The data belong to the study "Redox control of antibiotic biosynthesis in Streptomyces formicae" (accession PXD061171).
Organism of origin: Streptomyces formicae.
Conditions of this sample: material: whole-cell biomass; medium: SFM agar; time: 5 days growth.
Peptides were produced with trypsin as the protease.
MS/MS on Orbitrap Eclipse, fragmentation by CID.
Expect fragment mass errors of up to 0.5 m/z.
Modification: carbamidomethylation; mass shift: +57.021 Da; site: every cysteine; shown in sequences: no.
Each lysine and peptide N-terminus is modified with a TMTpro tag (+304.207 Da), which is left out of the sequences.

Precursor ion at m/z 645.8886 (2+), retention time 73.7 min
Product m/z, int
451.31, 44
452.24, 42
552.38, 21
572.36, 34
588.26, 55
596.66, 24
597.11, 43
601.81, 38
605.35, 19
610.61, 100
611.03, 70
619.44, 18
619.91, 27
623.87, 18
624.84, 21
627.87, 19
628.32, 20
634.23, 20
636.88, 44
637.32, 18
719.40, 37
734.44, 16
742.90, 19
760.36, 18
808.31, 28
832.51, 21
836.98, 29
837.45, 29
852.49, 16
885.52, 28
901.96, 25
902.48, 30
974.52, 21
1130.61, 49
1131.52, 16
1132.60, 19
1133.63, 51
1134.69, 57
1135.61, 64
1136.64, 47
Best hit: TLAEIAAAAR, fairly confident
Elemental formula: C50[13C]7H100N14[15N]2O17 | Monoisotopic mass: 1289.7628 Da | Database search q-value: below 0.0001 | Organism: Streptomyces formicae | Neutral mass: 1289.763 Da
Peak identities:
572.36 → y(6)
885.52 → y(9)
719.40 → b(4)
832.51 → b(5)
974.52 → b(7)
636.88 → precursor-H2O++